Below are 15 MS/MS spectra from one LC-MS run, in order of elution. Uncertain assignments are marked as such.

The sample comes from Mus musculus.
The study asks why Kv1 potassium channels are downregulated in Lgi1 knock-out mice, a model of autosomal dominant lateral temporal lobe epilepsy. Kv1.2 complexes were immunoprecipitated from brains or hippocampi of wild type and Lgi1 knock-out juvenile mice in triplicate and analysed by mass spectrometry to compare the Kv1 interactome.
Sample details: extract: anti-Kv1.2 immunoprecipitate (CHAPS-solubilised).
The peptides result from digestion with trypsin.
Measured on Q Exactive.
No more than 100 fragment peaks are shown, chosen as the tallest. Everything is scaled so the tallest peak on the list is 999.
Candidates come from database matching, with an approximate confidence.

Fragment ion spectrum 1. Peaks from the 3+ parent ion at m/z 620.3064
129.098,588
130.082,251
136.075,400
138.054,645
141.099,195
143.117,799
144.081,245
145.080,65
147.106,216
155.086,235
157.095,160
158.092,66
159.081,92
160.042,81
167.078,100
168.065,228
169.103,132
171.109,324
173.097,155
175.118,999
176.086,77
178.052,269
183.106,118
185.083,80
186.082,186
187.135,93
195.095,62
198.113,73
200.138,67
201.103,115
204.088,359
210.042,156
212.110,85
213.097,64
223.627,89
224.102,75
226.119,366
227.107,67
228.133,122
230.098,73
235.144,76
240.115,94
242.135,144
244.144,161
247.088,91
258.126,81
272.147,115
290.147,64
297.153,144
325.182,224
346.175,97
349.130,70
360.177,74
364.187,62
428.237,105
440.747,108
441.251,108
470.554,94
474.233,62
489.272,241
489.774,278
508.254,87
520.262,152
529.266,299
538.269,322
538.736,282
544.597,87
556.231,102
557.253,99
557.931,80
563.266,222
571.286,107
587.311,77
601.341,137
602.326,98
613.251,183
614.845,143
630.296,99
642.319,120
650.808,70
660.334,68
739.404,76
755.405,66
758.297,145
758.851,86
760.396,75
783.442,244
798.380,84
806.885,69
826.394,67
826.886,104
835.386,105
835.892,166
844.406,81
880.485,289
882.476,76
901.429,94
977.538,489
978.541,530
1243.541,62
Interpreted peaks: 175.12 y1 | 290.15 y2 | 223.63 y3(2+) | 538.27 y8(2+) | 844.41 y14(2+) | 563.27 y14(3+) | 228.13 b3 | 325.18 b4 | 158.09 y1-NH3 | 428.24 y3-H2O | 529.27 y8-H2O(2+) | 650.81 y10-H2O(2+) | 758.85 y12-NH3(2+) | 806.89 y13-H2O(2+) | 835.39 y14-H2O(2+) | 835.89 y14-NH3(2+) | 143.12 a2 | 200.14 a3 | 556.23 int PSQQD | 630.30 int PNRFD
Peptide candidates:
#1 GLGPSQQDPNRFDRDR selected as M+1 [70%]

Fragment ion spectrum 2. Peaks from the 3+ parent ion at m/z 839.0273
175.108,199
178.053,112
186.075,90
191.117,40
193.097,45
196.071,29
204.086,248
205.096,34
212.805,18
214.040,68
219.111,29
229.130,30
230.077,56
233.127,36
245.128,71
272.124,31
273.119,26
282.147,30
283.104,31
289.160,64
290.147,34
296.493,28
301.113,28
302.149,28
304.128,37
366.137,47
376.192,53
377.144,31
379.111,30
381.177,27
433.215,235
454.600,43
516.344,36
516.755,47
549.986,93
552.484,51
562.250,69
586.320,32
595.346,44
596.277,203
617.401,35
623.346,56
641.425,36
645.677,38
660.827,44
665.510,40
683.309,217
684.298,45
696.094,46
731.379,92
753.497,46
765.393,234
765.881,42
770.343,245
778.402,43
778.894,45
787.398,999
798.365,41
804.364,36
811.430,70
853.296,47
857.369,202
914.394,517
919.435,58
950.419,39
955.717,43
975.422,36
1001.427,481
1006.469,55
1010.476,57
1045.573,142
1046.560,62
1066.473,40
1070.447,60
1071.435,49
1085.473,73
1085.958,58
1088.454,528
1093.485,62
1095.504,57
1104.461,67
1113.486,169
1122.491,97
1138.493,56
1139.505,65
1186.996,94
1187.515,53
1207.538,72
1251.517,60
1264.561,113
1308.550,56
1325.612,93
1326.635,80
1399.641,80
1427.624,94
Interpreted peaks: 289.16 y3 | 376.19 y4 | 433.22 y5 | 596.28 y6 | 683.31 y7 | 770.34 y8 | 857.37 y9 | 914.39 y10 | 1001.43 y11 | 1088.45 y12 | 1251.52 y13 | 1308.55 y14 | 1187.00 y27(2+) | 290.15 b3 | 919.44 b11 | 1006.47 b12 | 1093.49 b13 | 1207.54 b15 | 1264.56 b16 | 1427.62 b17 | 1070.45 b25(2+) | 1071.44 y12-NH3 | 975.42 y22-H2O(2+) | 1104.46 y26-H2O(2+) | 191.12 int AF-CO | 205.10 int FG | 219.11 int AF
Peptide candidates:
#1 AAFGGSGGR[+14.0157]GSSSGGGYSSGSSSYGSGGR [80%]

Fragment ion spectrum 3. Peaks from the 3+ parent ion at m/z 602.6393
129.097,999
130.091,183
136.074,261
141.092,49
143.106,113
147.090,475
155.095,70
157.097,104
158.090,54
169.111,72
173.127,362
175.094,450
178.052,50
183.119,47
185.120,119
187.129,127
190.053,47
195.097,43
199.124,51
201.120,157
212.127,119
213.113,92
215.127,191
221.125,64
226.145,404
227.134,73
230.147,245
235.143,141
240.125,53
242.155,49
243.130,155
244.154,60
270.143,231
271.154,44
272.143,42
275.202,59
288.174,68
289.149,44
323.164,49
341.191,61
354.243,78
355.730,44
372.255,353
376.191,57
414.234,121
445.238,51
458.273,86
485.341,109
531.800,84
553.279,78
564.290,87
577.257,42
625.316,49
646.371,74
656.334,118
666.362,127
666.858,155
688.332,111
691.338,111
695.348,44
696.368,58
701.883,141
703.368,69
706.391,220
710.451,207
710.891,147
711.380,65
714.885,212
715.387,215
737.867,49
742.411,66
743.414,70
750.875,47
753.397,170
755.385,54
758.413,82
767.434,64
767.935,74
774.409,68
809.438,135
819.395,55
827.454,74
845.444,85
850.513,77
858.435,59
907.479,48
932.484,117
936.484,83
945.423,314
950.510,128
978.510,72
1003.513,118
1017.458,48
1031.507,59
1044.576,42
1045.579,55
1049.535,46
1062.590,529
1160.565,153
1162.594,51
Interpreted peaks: 275.20 y2 | 372.26 y3 | 485.34 y4 | 710.45 y6 | 355.73 y6(2+) | 1160.57 y10 | 695.35 y12(2+) | 850.51 y8-H3PO4 | 1062.59 y10-H3PO4 | 531.80 y10-H3PO4(2+) | 646.37 y12-H3PO4(2+) | 710.89 y13-H3PO4(2+) | 750.88 y13-H2O(2+) | 767.43 y14-H3PO4(2+) | 270.14 b3-H2O | 767.94 y14-H3PO4(2+) 13C
Peptide candidates:
#1 SSIETKPDAS[+79.9663]PQLPKK [95%]
PTMs: phosphorylation on S10; Chemical formula: C75H129N20O29P; Theoretical neutral mass: 1804.8972 Da; Error: -0.6 ppm; Bonds covered: 6 of 15; Residues whose order the peaks leave open: S1-E4, T5-K6, P7-S10, P11-Q12

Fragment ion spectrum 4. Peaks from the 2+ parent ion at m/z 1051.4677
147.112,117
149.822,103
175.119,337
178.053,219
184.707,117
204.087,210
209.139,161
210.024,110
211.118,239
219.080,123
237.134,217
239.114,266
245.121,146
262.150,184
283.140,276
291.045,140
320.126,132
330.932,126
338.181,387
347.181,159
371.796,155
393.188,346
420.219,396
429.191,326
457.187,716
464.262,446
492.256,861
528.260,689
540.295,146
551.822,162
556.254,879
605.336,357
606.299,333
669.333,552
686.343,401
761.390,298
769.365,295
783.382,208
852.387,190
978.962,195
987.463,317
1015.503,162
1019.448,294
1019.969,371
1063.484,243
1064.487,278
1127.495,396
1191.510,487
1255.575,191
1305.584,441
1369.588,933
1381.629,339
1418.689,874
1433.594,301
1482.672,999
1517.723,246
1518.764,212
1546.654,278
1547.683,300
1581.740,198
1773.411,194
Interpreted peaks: 175.12 y1 | 262.15 y2 | 420.22 y4 | 606.30 y5 | 769.37 y6 | 1433.59 y12 | 219.08 b2 | 320.13 b3 | 457.19 b4 | 556.25 b5 | 669.33 b6 | 783.38 b7 | 245.12 y2-NH3 | 393.19 b4-CH4SO | 492.26 b5-CH4SO | 605.34 b6-CH4SO | 429.19 a4 | 528.26 a5 | 338.18 int THV | 464.26 int HVIN
Peptide candidates:
#1 AM[+15.9949]THVINQGMAM[+31.9898]YWGTSR [55%]
#2 AM[+15.9949]THVINQGM[+31.9898]AMYWGTSR [35%]
The fragments leave the site open.

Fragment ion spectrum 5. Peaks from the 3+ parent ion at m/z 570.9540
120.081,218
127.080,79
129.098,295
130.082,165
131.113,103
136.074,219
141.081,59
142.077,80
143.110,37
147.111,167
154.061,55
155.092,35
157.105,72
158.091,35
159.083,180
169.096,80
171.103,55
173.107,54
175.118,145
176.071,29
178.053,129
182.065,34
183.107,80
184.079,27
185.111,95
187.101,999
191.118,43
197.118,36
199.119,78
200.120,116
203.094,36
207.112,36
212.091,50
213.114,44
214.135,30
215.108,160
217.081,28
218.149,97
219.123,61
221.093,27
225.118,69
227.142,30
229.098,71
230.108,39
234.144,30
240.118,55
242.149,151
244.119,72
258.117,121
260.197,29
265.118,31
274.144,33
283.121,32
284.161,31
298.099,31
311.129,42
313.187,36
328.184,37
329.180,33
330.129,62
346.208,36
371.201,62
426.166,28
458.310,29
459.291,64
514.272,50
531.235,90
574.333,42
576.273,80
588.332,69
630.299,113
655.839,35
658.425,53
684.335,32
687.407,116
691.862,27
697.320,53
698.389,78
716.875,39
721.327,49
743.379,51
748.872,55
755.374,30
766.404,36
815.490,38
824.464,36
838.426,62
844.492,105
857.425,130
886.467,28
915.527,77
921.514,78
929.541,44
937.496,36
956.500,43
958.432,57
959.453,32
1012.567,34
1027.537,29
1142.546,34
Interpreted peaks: 147.11 y1 | 218.15 y2 | 346.21 y3 | 459.29 y4 | 588.33 y5 | 687.41 y6 | 815.49 y7 | 929.54 y8 | 655.84 y11(2+) | 748.87 y13(2+) | 330.13 b3 | 329.18 y3-NH3 | 716.88 y13-CH4SO(2+) | 136.07 imm. Y
Peptide candidates:
#1 DVDAAYM[+15.9949]NKVELQAK [70%]
#2 DVDSAYMNKVELQAK [15%]
#3 DVDAAFM[+31.9898]NKVELQAK [5%]
The evidence is split between these peptides.

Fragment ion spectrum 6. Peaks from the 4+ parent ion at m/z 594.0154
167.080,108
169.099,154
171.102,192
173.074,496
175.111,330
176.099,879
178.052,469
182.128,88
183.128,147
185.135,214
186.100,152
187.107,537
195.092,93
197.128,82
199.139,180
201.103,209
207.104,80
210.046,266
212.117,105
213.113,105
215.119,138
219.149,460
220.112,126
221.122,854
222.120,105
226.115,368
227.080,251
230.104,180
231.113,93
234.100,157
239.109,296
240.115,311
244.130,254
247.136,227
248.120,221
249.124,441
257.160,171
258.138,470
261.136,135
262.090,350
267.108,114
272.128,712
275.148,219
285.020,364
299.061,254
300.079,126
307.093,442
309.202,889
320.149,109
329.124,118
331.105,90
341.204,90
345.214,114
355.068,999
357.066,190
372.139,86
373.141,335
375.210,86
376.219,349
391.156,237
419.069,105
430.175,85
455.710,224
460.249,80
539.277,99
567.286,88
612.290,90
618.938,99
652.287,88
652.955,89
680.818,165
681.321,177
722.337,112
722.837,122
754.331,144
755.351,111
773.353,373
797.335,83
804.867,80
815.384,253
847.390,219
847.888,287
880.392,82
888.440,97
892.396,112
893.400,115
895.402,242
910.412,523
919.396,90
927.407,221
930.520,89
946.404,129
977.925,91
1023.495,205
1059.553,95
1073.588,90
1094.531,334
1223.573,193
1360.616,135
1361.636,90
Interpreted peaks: 376.22 y3 | 539.28 y4 | 226.12 y5(3+) | 773.35 y6 | 910.41 y7 | 455.71 y7(2+) | 1023.50 y8 | 1094.53 y9 | 1223.57 y10 | 612.29 y10(2+) | 1360.62 y11 | 680.82 y11(2+) | 754.33 y12(2+) | 847.39 y14(2+) | 927.41 y15(2+) | 977.93 y16(2+) | 652.29 y16(3+) | 257.16 y2-H2O | 261.14 y4-H2O(2+) | 755.35 y6-H2O | 892.40 y7-H2O | 722.34 y12-CH4SO(2+) | 815.38 y14-CH4SO(2+) | 895.40 y15-CH4SO(2+) | 244.13 a3 | 372.14 int HN[-17.0265]H | 681.32 y11(2+) 13C | 722.84 y12-CH4SO(2+) 13C | 847.89 y14(2+) 13C | 893.40 y7-H2O 13C
Peptide candidates:
#1 GDVFTC[+57.0215]SVM[+15.9949]HEALHN[-17.0265]HYTQK [75%]

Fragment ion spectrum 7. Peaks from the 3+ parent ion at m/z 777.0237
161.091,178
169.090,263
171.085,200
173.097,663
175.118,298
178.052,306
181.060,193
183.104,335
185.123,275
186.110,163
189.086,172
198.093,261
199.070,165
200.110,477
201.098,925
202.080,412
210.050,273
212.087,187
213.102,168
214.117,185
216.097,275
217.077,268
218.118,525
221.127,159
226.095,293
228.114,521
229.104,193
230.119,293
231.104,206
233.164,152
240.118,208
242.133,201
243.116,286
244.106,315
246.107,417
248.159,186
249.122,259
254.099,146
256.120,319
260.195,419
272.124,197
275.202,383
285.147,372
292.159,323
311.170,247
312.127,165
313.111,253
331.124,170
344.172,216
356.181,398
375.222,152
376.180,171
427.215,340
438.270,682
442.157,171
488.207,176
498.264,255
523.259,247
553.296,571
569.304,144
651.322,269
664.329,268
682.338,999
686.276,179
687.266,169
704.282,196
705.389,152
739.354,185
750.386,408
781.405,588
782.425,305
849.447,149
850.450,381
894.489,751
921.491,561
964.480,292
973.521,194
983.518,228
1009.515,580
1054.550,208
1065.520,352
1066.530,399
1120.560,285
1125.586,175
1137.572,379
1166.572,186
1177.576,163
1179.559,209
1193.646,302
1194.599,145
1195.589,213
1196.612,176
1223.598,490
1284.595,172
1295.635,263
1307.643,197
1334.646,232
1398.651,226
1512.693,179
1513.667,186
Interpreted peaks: 438.27 y3 | 553.30 y4 | 682.34 y5 | 781.41 y6 | 894.49 y7 | 1009.52 y8 | 1137.57 y9 | 1398.65 y11 | 1512.69 y12 | 246.11 b2 | 488.21 b4 | 704.28 b6 | 664.33 y5-H2O | 1334.65 y11-CH4SO | 686.28 b6-H2O | 313.11 int NSE-H2O | 331.12 int NSE
Peptide candidates:
#1 [+57.0215]-TSQNSELNNM[+15.9949]QDLVEDYKK [55%]
#2 TSQNSE[+57.0215]LNNM[+15.9949]QDLVEDYKK [10%]
The fragments leave the site open.

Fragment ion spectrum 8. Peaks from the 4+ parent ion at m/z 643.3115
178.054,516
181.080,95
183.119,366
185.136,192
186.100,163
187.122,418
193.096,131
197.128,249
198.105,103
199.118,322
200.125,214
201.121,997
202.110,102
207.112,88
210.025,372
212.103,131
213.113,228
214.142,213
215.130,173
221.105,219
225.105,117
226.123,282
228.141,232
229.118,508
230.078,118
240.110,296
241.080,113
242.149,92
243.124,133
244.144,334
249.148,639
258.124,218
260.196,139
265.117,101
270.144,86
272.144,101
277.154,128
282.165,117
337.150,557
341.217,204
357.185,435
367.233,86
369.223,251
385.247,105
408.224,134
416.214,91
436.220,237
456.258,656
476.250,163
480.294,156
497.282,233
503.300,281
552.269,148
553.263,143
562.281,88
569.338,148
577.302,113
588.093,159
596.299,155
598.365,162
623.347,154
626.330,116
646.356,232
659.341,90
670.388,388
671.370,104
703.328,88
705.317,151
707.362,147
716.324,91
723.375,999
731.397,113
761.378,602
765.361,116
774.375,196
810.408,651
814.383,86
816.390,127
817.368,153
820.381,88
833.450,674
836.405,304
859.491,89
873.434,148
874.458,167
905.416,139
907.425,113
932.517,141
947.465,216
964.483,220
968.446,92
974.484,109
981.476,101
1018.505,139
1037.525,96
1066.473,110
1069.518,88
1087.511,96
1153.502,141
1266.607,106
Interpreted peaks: 369.22 y3 | 497.28 y4 | 249.15 y4(2+) | 626.33 y5 | 723.38 y6 | 810.41 y7 | 947.47 y8 | 1018.51 y9 | 229.12 b2 | 703.33 b13-NH3(2+) | 201.12 a2 | 416.21 int QLSS
Peptide candidates:
#1 VEQLSSGLEHDNLEAHSPEQPPR selected as M+1 [45%]
#2 VEQLSSGLEHDN[+0.9840]LEAHSPEQPPR [30%]
#3 VEQ[+0.9840]LSSGLEHDNLEAHSPEQPPR [10%]

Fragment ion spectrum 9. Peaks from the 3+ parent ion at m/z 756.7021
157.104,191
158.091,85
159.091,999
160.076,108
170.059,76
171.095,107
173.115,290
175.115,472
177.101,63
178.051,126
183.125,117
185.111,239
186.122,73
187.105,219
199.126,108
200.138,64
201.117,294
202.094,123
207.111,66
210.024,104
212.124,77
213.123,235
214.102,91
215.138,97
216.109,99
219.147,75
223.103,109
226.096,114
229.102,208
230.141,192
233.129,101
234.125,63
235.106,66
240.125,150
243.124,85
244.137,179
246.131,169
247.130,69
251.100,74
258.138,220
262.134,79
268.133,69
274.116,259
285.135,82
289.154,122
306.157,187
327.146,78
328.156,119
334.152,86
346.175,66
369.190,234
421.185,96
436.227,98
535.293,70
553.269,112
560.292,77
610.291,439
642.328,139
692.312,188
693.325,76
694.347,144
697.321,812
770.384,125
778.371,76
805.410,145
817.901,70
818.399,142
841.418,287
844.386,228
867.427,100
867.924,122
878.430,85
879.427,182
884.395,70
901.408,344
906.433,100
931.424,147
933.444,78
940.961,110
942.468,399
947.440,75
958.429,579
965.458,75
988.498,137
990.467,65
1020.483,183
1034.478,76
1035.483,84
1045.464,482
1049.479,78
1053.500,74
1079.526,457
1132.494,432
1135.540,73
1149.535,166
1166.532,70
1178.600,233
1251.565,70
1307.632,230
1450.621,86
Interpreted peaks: 175.12 y1 | 207.11 y3(2+) | 642.33 y5 | 770.38 y6 | 841.42 y7 | 942.47 y8 | 1079.53 y9 | 1178.60 y10 | 1307.63 y11 | 817.90 y14(2+) | 867.43 y15(2+) | 940.96 y16(2+) | 158.09 y1-NH3 | 262.13 y4-H2O(2+) | 369.19 b3-H2O | 844.39 b7-NH3 | 328.16 int VNN | 421.19 int SWF | 159.09 imm. W | 818.40 y14(2+) 13C | 867.92 y15(2+) 13C
Peptide candidates:
#1 ISWFVNNVEVHTAQTQTHR selected as M+1 [50%]
#2 ISWFVN[+0.9840]NVEVHTAQTQTHR [20%]
#3 ISWFVNN[+0.9840]VEVHTAQTQTHR [20%]

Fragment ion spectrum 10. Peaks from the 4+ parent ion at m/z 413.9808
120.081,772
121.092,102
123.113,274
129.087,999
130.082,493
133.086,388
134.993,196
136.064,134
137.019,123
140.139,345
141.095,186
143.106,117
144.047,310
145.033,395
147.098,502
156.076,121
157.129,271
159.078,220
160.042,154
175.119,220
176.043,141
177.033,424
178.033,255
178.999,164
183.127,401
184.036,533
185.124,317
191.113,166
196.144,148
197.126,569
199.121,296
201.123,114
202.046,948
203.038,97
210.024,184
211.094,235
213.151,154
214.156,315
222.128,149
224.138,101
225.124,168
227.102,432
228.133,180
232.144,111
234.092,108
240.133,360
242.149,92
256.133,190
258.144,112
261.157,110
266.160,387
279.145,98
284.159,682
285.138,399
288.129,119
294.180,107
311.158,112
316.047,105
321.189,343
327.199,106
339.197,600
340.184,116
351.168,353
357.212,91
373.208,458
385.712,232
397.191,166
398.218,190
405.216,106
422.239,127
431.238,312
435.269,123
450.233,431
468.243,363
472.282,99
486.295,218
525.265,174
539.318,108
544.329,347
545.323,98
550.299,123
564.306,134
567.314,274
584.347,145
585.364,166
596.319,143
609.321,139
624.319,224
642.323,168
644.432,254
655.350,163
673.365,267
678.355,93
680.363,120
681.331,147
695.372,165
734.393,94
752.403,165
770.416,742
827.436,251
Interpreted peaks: none made
Peptide candidates: unassigned

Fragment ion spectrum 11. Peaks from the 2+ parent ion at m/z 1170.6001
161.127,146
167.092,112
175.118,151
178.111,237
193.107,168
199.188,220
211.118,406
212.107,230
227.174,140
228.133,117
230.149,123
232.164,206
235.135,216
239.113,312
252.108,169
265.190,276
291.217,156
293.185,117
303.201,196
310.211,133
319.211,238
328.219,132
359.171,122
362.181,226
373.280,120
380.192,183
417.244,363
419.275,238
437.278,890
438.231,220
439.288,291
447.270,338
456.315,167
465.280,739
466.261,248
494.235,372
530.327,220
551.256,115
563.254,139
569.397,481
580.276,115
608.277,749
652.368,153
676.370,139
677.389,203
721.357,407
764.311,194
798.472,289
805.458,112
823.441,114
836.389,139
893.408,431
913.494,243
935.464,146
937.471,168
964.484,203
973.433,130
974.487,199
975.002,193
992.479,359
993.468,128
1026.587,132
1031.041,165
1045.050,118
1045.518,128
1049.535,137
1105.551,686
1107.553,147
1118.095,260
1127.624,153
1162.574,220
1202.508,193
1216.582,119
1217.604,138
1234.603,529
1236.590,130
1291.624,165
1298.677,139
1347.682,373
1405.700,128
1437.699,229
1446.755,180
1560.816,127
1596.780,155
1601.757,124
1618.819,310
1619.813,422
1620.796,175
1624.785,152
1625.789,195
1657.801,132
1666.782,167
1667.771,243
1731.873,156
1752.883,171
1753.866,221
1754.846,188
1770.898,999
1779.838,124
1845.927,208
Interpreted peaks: 175.12 y1 | 494.24 y4 | 721.36 y6 | 1049.54 y9 | 1162.57 b9 | 1618.82 b13 | 1845.93 b15 | 1619.81 b13 13C
Peptide candidates:
#1 MC[+57.0215]RNIFVLQQNLTNITMSR selected as M+1 [50%]

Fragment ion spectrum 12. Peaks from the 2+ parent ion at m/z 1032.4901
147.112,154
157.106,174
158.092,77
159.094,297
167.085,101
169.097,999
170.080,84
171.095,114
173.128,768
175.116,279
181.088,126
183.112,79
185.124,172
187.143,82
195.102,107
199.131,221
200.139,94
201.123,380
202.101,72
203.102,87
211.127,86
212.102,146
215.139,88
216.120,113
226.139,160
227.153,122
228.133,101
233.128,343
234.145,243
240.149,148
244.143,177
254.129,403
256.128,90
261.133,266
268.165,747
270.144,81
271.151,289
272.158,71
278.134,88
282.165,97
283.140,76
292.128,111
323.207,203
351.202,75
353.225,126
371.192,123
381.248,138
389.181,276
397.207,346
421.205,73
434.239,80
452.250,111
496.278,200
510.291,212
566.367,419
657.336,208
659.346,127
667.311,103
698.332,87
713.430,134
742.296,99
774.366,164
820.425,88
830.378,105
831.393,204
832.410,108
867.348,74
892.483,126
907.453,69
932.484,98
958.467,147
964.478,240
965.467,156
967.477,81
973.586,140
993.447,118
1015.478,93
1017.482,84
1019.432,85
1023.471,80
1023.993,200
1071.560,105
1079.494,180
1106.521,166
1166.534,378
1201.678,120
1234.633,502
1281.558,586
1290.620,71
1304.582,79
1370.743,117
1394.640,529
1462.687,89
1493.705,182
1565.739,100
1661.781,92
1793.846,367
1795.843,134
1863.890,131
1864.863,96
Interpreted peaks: 175.12 y1 | 667.31 y6 | 830.38 y7 | 993.45 y8 | 1106.52 y9 | 1462.69 y12 | 1793.85 y15 | 271.15 b2 | 774.37 b6 | 958.47 b8 | 1071.56 b9 | 1234.63 b10 | 158.09 y1-NH3 | 254.13 b2-NH3 | 1023.99 p-NH3(2+)
Peptide candidates:
#1 NRPSFD[+57.0215]AILYYYQSGGR [85%]
PTMs: carbamidomethylation on D6; Chemical formula: C93H134N26O28; Theoretical neutral mass: 2062.9861 Da; Error: -9.9 ppm; Bonds covered: 8 of 16; Residues whose order the peaks leave open: N1-R2, P3-F5, A7-I8, Y12-G16

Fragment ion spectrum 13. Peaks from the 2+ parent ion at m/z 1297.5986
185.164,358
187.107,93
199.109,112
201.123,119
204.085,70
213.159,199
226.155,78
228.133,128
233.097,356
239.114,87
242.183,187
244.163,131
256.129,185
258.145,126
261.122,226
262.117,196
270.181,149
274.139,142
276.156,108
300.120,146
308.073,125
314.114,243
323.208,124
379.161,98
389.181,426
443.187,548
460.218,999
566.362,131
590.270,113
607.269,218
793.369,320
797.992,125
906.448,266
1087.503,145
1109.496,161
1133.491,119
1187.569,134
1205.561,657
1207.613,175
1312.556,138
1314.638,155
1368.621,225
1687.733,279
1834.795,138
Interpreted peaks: 276.16 y2 | 607.27 y4 | 793.37 y6 | 906.45 y7 | 1205.56 y10 | 1368.62 y11 | 187.11 b2 | 274.14 b3 | 258.15 y2-H2O | 460.22 y3-H2O | 256.13 b3-H2O | 300.12 int PSD
Peptide candidates:
#1 SVSLTC[+57.0215]M[+15.9949]INGFYPSDISVEW[+15.9949]EK [40%]

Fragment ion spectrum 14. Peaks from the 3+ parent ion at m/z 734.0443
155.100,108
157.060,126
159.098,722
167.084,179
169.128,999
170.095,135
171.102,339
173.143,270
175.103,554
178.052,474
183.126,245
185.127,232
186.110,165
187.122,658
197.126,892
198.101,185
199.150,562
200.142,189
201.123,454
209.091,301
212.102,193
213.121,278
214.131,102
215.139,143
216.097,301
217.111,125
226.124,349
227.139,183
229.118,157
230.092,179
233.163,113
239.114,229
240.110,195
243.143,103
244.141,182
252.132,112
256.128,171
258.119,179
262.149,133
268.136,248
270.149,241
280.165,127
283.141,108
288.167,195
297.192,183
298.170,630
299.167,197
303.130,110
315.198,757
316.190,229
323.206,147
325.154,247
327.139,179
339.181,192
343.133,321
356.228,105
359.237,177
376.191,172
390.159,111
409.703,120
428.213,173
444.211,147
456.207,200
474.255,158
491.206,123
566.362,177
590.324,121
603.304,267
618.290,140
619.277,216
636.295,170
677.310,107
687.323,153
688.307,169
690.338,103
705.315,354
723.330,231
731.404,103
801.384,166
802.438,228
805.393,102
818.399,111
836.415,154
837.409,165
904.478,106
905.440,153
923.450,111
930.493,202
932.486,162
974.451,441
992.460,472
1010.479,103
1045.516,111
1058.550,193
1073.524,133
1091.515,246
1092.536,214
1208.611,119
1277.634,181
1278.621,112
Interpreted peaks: 316.19 y3 | 216.10 b2 | 303.13 b3 | 636.30 b6 | 723.33 b7 | 836.42 b8 | 923.45 b9 | 1010.48 b10 | 1208.61 b12 | 201.12 y2-H2O | 298.17 y3-H2O | 687.32 y7-H2O | 688.31 y7-NH3 | 456.21 b5-NH3 | 618.29 b6-H2O | 619.28 b6-NH3 | 705.32 b7-H2O | 818.40 b8-H2O | 992.46 b10-H2O | 1092.54 b11-NH3 | 1278.62 b13-NH3 | 390.16 int SSSQ
Peptide candidates:
#1 QSSGLYSLSSVVSVTSSSQPVT [90%]
PTMs: none; Chemical formula: C93H154N24O37; Theoretical neutral mass: 2199.0907 Da; Error: +9.3 ppm; Bonds covered: 9 of 21; Residues whose order the peaks leave open: Q1-S2, G4-Y6, S13-Q19, P20-T22

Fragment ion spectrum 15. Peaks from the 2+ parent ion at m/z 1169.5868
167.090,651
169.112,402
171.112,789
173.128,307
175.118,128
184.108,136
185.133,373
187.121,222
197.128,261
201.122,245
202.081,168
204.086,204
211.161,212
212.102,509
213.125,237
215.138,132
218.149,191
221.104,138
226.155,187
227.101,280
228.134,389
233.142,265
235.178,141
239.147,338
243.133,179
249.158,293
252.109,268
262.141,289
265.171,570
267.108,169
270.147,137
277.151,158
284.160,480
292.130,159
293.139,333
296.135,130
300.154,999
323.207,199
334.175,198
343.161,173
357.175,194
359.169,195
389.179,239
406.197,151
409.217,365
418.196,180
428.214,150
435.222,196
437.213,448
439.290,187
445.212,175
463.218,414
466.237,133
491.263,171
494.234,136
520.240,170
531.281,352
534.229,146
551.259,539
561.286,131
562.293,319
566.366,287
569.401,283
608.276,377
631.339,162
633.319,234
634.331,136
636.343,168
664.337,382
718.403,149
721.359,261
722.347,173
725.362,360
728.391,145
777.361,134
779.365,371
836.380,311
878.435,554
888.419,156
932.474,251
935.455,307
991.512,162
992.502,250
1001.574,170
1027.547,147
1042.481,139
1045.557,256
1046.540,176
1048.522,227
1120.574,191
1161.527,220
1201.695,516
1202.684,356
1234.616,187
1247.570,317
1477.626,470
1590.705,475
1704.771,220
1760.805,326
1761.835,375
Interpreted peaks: 218.15 y2 | 491.26 y4 | 562.29 y5 | 725.36 y6 | 888.42 y7 | 171.11 b2 | 300.15 b3 | 1045.56 b9 | 201.12 y2-NH3 | 1027.55 b9-H2O
Peptide candidates:
#1 GLEWIGIIYASGSTYYASWAK selected as M+2 [70%]